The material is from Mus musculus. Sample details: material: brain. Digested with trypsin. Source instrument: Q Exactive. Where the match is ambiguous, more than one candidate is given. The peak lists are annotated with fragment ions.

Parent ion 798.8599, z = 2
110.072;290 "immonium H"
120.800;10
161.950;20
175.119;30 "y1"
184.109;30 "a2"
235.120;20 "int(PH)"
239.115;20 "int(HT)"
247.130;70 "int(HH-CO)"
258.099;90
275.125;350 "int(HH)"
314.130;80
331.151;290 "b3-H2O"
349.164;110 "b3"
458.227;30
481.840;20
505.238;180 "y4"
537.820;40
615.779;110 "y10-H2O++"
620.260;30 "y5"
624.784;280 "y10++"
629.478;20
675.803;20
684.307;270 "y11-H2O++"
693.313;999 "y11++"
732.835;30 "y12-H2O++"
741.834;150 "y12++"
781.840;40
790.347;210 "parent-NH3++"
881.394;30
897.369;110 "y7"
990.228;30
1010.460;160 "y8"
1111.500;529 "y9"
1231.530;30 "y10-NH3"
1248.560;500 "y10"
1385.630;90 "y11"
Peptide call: NPHHTLNYDSNER
Match confidence: 99%
Calculated monoisotopic mass: 1595.7077 Da; Explained intensity: 92%; Taxon: Mus musculus; Measured neutral mass: 1595.705 Da